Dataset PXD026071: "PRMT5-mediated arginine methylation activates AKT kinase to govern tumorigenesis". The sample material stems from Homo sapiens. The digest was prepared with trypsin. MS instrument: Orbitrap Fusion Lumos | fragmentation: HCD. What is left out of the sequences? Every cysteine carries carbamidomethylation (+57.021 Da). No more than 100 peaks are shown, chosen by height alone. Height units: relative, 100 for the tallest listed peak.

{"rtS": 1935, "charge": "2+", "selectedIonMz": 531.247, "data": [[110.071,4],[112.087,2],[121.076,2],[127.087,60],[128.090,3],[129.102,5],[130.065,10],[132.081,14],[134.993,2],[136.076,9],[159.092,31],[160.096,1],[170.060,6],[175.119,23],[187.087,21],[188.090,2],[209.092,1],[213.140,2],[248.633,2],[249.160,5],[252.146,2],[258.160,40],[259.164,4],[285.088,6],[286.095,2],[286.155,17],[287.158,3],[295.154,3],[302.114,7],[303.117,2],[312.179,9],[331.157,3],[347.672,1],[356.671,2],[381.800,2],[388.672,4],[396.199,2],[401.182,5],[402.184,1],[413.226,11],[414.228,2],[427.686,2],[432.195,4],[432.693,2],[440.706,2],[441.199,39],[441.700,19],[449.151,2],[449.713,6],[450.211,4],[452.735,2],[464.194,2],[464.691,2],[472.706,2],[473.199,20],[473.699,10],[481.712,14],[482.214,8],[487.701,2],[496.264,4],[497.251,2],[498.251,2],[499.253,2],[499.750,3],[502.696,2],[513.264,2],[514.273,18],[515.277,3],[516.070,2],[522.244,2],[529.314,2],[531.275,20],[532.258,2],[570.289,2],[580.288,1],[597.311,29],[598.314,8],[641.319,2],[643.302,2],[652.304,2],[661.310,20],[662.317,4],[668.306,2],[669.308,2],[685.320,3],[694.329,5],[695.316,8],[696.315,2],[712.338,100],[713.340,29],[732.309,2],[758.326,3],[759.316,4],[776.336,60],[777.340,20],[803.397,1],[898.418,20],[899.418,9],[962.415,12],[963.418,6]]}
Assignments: 175.119 is y1 +R; 312.179 is y2 +H; 413.226 is y3 +T; 514.273 is y4 +T; 661.310 is y5 +M(ox); 331.157 is y5++; 776.336 is y6 +D; 388.672 is y6++; 962.415 is y7 +W; 481.712 is y7++; 286.155 is b2 +VW; 401.182 is b3 +D; 295.154 is y2-NH3; 396.199 is y3-NH3; 496.264 is y4-H2O; 497.251 is y4-NH3; 248.633 is y4-H2O++; 597.311 is y5-CH4SO; 643.302 is y5-H2O; 712.338 is y6-CH4SO; 758.326 is y6-H2O; 759.316 is y6-NH3; 356.671 is y6-CH4SO++; 898.418 is y7-CH4SO; 449.713 is y7-CH4SO++; 472.706 is y7-H2O++; 473.199 is y7-NH3++; 732.309 is b6-H2O; 258.160 is a2; 522.244 is precursor-H2O++; 302.114 is int(WD); 449.151 is int(WDM(ox)); 110.071 is imm. H; 112.087 is imm. R-NH3; 159.092 is imm. W; 160.096 is imm. W iso1; 259.164 is a2 iso1; 287.158 is b2 iso1; 303.117 is int(WD) iso1; 402.184 is b3 iso1; 414.228 is y3 iso1; 450.211 is y7-CH4SO++ iso1; 473.699 is y7-NH3++ iso1; 482.214 is y7++ iso1; 515.277 is y4 iso1; 598.314 is y5-CH4SO iso1; 662.317 is y5 iso1; 713.340 is y6-CH4SO iso1; 777.340 is y6 iso1; 899.418 is y7-CH4SO iso1; 963.418 is y7 iso1
Peptide call: VWDM(ox)TTHR
Assignment confidence: secure
Modifications: oxidation on M4
Molecular formula: C45H68N14O14S
Share of listed intensity explained: 67%
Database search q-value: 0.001
From protein: GATOR2 complex protein WDR24 (WDR24, Q96S15)
Protein's organism: Homo sapiens
Order not fixed by the main ion series: none